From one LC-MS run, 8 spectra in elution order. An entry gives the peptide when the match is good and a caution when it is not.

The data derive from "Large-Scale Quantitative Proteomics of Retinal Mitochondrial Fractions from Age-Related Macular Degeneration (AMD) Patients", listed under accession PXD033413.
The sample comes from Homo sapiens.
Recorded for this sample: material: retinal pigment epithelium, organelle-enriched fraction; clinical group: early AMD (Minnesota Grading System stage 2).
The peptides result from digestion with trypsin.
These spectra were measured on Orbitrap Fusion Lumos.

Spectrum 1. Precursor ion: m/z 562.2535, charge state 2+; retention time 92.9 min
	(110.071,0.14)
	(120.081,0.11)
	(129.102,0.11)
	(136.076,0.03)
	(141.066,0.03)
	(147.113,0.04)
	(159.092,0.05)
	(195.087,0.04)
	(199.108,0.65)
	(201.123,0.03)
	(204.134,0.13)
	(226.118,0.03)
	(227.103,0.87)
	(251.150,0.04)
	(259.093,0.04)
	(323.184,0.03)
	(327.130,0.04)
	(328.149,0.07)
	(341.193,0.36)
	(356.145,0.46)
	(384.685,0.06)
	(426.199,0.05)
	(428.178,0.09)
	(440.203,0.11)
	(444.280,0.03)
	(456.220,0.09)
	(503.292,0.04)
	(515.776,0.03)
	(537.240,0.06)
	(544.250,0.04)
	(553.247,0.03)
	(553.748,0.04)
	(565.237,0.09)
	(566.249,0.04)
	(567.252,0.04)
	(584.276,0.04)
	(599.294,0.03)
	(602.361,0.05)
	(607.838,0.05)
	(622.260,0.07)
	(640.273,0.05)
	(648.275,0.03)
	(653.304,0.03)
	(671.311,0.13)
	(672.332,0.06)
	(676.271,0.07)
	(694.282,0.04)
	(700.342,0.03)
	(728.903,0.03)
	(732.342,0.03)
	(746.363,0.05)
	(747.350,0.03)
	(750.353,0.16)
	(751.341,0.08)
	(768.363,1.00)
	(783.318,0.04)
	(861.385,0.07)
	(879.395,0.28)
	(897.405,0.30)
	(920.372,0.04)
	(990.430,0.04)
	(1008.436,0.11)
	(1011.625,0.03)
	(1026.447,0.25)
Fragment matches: 147.113 y1 +K, 204.134 y2 +G, 341.193 y3 +H, 456.220 y4 +D, 584.276 y5 +Q, 671.311 y6 +S, 768.363 y7 +P, 384.685 y7 2+, 897.405 y8 +E, 1026.447 y9 +E, 227.103 b2 +PE, 356.145 b3 +E, 783.318 b7, 920.372 b8 +H, 129.102 y1-H2O, 323.184 y3-H2O, 567.252 y5-NH3, 653.304 y6-H2O, 750.353 y7-H2O, 751.341 y7-NH3, 879.395 y8-H2O, 440.203 y8-H2O 2+, 1008.436 y9-H2O, 199.108 a2, 328.149 a3, 553.247 precursor-H2O 2+, 195.087 HG internal, 259.093 EE internal, 428.178 PSQD internal, 565.237 PSQDH internal, 622.260 PSQDHG internal, 110.071 Imm-H, 553.748 precursor-H2O 2+ isotope
Leading candidate: PEEPSQDHGK (99%)

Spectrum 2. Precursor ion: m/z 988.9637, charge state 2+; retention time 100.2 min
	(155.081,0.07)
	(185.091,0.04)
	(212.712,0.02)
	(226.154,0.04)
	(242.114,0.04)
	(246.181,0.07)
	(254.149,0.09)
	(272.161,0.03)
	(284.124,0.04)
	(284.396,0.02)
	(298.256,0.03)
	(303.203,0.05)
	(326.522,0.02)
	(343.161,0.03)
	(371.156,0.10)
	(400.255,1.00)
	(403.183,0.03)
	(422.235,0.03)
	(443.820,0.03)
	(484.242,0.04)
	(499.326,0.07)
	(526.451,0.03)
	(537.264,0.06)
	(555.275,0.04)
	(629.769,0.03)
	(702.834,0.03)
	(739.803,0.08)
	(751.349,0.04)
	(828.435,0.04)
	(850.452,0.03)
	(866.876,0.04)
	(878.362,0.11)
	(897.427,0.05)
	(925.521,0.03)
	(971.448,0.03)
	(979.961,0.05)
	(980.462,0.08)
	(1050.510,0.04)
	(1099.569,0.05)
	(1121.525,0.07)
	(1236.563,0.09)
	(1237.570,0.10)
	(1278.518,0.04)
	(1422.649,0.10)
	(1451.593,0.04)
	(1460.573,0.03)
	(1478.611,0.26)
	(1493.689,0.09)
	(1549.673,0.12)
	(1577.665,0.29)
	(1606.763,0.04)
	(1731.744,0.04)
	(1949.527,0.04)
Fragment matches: 246.181 y2 +VK, 303.203 y3 +G, 400.255 y4 +P, 499.326 y5 +V, 828.435 y8 +EAE, 1050.510 y10 +AE[Cation:Na], 1121.525 y11 +A, 1236.563 y12 +D, 1422.649 y13 +W, 1493.689 y14 +A, 1606.763 y15 +L, 185.091 b2 +SP, 242.114 b3 +G, 371.156 b4 +E, 484.242 b5 +L, 555.275 b6 +A, 1278.518 b12, 1478.611 b14 +AE, 1577.665 b15 +V, 1731.744 b17 +PG, 702.834 y13-H2O 2+, 537.264 b6-H2O, 1460.573 b14-H2O, 343.161 a4, 1549.673 a15, 979.961 precursor-H2O 2+, 980.462 precursor-NH3 2+, 155.081 PG internal, 254.149 VPG internal, 284.124 PGE internal, 1237.570 y12 isotope
Leading candidate: SPGELAWDAAEEAEVPGVK + a sodium ion in place of a proton (+21.982 Da) (site open) (90%)

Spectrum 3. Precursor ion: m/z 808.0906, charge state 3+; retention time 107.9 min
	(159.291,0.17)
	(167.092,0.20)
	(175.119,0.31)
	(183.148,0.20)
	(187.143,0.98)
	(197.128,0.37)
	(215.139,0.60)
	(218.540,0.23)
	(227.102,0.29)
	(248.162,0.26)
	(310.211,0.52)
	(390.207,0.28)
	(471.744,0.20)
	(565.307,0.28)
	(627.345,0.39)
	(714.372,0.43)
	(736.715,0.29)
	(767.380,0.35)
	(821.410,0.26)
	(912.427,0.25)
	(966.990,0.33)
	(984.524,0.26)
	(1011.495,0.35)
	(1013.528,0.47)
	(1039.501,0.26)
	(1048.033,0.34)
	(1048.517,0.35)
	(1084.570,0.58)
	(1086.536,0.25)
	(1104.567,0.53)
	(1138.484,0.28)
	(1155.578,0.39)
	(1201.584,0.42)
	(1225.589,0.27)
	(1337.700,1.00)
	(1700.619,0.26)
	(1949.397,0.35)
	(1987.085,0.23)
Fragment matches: 248.162 y2 +TK, 627.345 y5 +HIE, 714.372 y6 +S, 471.744 y8 2+ +DL, 1013.528 y9 +A, 1084.570 y10 +A, 1337.700 y13 +PGV, 1048.033 y19 2+, 1104.567 y20 2+ +L, 736.715 y20 3+, 215.139 b2 +LT, 984.524 b8, 966.990 b18 2+, 1039.501 y19-NH3 2+, 197.128 b2-H2O, 310.211 b3-H2O, 187.143 a2
Leading candidate: LTLYDIAH[Carbamidomethyl]TPGVAADLSHIETK (65%); LTLYD[Carbamidomethyl]IAHTPGVAADLSHIETK (5%); anything else (30%)
The doubt is over which residue is modified.

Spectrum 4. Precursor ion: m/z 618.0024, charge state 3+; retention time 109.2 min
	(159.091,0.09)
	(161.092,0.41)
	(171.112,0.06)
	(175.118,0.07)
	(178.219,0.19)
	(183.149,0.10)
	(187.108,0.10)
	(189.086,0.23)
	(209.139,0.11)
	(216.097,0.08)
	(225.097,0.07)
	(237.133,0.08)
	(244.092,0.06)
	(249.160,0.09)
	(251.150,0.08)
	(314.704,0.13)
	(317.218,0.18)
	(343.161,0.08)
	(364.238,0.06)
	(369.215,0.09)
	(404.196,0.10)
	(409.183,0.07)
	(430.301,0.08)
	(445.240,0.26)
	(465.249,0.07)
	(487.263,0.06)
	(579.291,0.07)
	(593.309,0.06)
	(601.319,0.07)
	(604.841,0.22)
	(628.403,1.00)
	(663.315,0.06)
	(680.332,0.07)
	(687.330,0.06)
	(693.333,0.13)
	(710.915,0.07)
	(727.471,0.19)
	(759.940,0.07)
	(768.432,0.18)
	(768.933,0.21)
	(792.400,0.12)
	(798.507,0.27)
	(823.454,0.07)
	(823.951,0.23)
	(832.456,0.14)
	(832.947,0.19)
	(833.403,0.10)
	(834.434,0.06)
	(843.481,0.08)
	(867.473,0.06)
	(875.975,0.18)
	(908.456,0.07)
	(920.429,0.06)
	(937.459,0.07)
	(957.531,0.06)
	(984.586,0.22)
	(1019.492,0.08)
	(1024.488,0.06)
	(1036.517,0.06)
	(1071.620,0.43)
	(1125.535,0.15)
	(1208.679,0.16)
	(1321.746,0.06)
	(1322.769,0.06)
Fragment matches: 317.218 y3 +GLK, 430.301 y4 +L, 628.403 y6 +PT, 314.704 y6 2+, 727.471 y7 +V, 364.238 y7 2+, 798.507 y8 +A, 984.586 y9 +W, 1071.620 y10 +S, 1208.679 y11 +H, 604.841 y11 2+, 710.915 y13 2+ +VL, 768.432 y14 2+ +D, 832.456 y15 2+ +Q, 875.975 y16 2+ +S, 189.086 b2 +TS, 1125.535 b10, 823.454 y15-H2O 2+, 823.951 y15-NH3 2+, 161.092 a2, 171.112 AV internal, 216.097 SQ internal, 225.097 HS internal, 244.092 QD internal, 251.150 LH internal, 343.161 QDV internal, 369.215 AVPT internal, 159.091 Imm-W, 768.933 y14 2+ isotope
Leading candidate: TSQDVLHSWAVPTLGLK (99%)

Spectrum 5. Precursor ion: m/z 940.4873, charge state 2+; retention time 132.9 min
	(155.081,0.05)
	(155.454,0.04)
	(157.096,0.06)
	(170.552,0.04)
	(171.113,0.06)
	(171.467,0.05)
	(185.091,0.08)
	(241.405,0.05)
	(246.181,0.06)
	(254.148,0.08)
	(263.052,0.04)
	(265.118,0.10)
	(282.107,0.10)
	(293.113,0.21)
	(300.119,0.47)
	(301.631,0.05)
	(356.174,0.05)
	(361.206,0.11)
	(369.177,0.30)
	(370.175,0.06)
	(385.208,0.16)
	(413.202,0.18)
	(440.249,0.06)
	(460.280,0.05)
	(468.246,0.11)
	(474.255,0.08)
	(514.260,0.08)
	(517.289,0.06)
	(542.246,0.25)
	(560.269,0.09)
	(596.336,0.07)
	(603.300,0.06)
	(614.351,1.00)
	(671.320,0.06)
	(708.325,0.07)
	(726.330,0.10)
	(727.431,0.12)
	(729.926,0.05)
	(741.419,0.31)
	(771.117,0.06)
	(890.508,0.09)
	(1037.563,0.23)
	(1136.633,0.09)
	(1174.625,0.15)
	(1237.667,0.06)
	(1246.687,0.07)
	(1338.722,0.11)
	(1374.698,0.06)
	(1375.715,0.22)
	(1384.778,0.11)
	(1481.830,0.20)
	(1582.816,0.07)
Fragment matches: 246.181 y2 +VK, 361.206 y3 +D, 460.280 y4 +V, 517.289 y5 +G, 614.351 y6 +P, 727.431 y7 +I, 890.508 y8 +Y, 1037.563 y9 +F, 1136.633 y10 +V, 1237.667 y11 +T, 1338.722 y12 +T, 185.091 b2 +PS, 300.119 b3 +D, 413.202 b4 +L, 542.246 b5 +E, 596.336 y6-H2O, 282.107 b3-H2O, 726.330 b7-H2O, 157.096 a2, 385.208 a4, 155.081 PG internal, 254.148 PGV internal, 369.177 PGVD internal, 468.246 PGVDV internal
Leading candidate: PSDLETTVFYIPGVDVK (99%)

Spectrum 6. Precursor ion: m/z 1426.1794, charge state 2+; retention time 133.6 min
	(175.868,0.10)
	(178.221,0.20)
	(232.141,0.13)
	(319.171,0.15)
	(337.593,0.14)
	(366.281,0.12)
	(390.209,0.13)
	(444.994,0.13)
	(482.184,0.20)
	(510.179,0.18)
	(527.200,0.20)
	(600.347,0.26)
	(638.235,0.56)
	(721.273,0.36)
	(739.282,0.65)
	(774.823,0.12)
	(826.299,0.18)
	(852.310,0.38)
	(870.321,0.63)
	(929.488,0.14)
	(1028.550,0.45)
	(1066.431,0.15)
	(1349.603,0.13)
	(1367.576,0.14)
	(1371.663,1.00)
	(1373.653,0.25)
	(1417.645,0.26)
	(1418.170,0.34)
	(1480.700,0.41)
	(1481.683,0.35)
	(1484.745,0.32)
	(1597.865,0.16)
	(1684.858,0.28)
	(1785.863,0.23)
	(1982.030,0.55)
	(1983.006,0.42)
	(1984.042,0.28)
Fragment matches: 232.141 y2 +GR, 319.171 y3 +S, 390.209 y4 +A, 600.347 y6 +PL, 929.488 y9 +SQN, 1028.550 y10 +V, 1371.663 y13 +PMD, 1484.745 y14 +L, 1597.865 y15 +I, 1684.858 y16 +S, 1982.030 y19 +PVT, 527.200 b4, 638.235 b5 +Q[Ammonia-loss], 739.282 b6 +T, 870.321 b7 +M, 1066.431 b9 +PV, 1480.700 b13, 510.179 b4-NH3, 721.273 b6-H2O, 852.310 b7-H2O, 1349.603 b12-H2O, 1417.645 precursor-NH3 2+
Leading candidate: C[Carbamidomethyl]QTHQ[Ammonia-loss]TMPVTSILPMDVSQNPLASGR (45%); C[Carbamidomethyl]Q[Ammonia-loss]THQTMPVTSILPMDVSQNPLASGR (30%); anything else (25%)
The doubt is over which residue is modified.

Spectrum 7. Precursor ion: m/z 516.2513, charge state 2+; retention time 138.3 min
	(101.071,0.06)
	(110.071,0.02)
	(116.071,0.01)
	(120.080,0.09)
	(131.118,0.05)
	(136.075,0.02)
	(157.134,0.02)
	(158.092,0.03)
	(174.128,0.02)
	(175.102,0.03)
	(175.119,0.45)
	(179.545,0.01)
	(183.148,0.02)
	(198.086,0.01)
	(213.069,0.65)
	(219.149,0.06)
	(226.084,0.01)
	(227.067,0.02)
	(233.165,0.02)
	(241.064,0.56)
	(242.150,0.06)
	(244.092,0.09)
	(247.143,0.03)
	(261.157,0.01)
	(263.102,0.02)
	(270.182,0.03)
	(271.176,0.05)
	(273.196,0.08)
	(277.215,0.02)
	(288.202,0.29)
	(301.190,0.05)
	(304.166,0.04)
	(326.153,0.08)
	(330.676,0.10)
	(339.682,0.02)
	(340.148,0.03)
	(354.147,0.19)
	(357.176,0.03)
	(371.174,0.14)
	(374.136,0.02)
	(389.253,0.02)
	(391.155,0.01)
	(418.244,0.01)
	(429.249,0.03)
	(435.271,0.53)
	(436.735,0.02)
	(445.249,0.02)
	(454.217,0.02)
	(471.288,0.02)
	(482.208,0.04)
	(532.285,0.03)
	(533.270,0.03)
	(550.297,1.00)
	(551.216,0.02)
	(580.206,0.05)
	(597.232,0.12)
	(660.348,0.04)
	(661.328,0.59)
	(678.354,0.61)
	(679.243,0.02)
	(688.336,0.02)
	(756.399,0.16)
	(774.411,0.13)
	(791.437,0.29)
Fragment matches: 175.119 y1 +R, 288.202 y2 +L, 435.271 y3 +F, 550.297 y4 +D, 678.354 y5 +Q, 339.682 y5 2+, 791.437 y6 +L, 241.064 b2 +C[Pyro-carbamidomethyl]P, 354.147 b3 +L, 482.208 b4 +Q, 597.232 b5 +D, 158.092 y1-NH3, 271.176 y2-NH3, 418.244 y3-NH3, 532.285 y4-H2O, 533.270 y4-NH3, 660.348 y5-H2O, 661.328 y5-NH3, 330.676 y5-H2O 2+, 774.411 y6-NH3, 580.206 b5-NH3, 213.069 a2, 326.153 a3, 233.165 FL-CO internal, 242.150 LQ internal, 244.092 QD internal, 261.157 FL internal, 263.102 DF internal, 357.176 LQD internal, 101.071 Imm-Q, 120.080 Imm-F
Leading candidate: C[Pyro-carbamidomethyl]PLQDFLR (75%); anything else (25%)

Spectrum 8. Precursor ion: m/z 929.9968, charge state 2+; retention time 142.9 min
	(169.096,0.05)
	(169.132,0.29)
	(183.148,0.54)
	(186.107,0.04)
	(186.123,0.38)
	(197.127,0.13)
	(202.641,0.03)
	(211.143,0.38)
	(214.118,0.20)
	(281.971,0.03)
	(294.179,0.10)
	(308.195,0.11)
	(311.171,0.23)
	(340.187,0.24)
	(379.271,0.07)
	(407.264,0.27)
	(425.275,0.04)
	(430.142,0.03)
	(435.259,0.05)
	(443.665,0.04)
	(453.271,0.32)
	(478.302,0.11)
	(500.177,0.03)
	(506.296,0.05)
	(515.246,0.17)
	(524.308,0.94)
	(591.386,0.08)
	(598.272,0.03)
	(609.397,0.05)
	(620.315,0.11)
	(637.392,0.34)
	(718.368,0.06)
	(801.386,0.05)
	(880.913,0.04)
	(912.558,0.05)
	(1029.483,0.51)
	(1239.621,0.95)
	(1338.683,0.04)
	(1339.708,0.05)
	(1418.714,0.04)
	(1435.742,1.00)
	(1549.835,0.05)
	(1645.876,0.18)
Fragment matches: 801.386 y7, 1029.483 y9 +PM, 515.246 y9 2+, 1239.621 y11 +PL, 620.315 y11 2+, 1338.683 y12 +V, 1435.742 y13 +P, 718.368 y13 2+, 1645.876 y15 +PI, 214.118 b2 +NV, 311.171 b3 +P, 1418.714 y13-NH3, 186.123 a2, 169.132 VP-CO internal, 183.148 PI-CO internal, 197.127 VP internal, 211.143 PI internal, 294.179 PVP internal, 308.195 PIP internal, 407.264 VPIP internal
Leading candidate: NVPIPVPLPMFSFTGSR (90%)